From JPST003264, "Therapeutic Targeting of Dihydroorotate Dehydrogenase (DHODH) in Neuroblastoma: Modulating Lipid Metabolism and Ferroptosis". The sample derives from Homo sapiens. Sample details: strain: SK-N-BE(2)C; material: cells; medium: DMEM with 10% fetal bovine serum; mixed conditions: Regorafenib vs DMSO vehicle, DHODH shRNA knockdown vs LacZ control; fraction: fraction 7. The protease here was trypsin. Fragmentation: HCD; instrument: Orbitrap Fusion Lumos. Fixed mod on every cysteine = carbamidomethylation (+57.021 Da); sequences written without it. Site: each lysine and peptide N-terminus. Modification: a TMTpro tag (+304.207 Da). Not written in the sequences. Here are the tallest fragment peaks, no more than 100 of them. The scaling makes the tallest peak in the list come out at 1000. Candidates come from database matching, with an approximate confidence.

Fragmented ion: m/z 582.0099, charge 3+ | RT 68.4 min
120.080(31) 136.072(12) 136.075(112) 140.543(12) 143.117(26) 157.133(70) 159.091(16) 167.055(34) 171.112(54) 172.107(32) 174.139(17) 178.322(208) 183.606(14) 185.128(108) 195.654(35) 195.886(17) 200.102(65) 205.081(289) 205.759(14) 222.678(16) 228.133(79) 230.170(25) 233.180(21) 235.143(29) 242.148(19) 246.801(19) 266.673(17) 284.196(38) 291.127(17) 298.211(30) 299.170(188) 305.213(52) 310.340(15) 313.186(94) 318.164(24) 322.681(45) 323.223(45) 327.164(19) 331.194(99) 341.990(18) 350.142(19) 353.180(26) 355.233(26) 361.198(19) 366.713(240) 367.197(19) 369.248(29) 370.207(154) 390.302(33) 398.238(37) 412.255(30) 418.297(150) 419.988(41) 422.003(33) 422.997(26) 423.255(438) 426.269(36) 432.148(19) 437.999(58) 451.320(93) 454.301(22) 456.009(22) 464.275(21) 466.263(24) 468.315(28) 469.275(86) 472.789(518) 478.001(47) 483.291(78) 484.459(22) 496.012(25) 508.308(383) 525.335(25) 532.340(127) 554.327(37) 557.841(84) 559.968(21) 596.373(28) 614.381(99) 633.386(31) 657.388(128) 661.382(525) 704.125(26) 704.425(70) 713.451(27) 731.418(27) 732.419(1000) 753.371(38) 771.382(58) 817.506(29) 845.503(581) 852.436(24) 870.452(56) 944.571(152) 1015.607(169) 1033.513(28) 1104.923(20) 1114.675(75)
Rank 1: INEAIVAVQAIIAD (very high, 99%)
Elemental formula: C72[13C]7H135N17[15N]2O24 | Monoisotopic mass: 1743.0103 Da | Error: -1.4 ppm | Bonds covered: 10 of 13 | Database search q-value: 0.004 | Source protein: RNA transcription, translation and transport factor protein (RTRAF, Q9Y224) | Species: Homo sapiens | Observed mass: 1743.008 Da | Peptide ends: one end was not made by the enzyme | Residues whose order the peaks leave open: Q9-I11, A13-D14
Fragment assignments: 205.08 is y2; 284.20 is internal-AIV; 298.21 is internal-AII; 299.17 is internal-AVQ; 305.21 is whole tag; 313.19 is internal-QAI; 318.16 is y3; 355.23 is internal-AIVA; 369.25 is internal-AIIA; 370.21 is internal-AVQA; 390.30 is a1; 398.24 is internal-VAVQ; 412.26 is internal-VQAI; 418.30 is b1; 426.27 is internal-QAII; 532.34 is b2; 633.39 is a3; 661.38 is b3; 704.43 is a4; 732.42 is b4; 817.51 is a5; 845.50 is b5; 944.57 is b6; 1015.61 is b7; 1114.68 is b8